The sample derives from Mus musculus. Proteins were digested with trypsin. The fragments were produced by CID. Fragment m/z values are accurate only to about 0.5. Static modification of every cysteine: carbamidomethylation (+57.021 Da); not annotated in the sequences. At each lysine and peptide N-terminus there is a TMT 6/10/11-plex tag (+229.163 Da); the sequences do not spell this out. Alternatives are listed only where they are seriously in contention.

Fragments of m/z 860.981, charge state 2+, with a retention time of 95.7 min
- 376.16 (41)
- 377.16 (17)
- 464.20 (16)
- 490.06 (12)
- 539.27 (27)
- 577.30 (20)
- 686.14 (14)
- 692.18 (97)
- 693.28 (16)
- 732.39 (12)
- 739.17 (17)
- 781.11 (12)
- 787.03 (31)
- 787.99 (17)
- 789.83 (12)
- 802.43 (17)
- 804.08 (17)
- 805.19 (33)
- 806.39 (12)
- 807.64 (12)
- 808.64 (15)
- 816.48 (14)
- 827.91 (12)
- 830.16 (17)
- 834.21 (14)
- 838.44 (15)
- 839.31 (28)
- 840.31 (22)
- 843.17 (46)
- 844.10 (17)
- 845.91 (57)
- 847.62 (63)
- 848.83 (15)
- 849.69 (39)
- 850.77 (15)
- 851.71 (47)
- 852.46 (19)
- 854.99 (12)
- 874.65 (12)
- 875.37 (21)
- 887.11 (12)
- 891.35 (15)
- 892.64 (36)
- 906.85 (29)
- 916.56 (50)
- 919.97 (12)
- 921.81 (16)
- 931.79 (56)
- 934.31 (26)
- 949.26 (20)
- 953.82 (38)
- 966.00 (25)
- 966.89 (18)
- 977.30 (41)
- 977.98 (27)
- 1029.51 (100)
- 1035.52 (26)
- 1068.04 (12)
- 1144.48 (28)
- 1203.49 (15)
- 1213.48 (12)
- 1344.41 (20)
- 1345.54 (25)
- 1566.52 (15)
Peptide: FSIDIETFYK - 0.99
Modifications: only the fixed ones; Elemental formula: C77[13C]8H127N13[15N]2O22; Explained intensity: 37%; Bond coverage: 9 of 9; From protein: Membrane-associated phosphatidylinositol transfer protein 2 (Pitpnm2, Q6ZPQ6); Location: 107-116; Measured neutral mass: 1719.947 Da; Order not shown by the fragments: none
Peak assignments: 376.16: y1; 464.20: b2; 539.27: y2; 577.30: b3; 686.14: y3; 692.18: b4; 693.28: b4 13C; 805.19: b5; 806.39: b5 13C; 851.71: prec-18^2; 916.56: y5; 934.31: b6; 1029.51: y6; 1035.52: b7; 1144.48: y7; 1344.41: y9; 1345.54: b9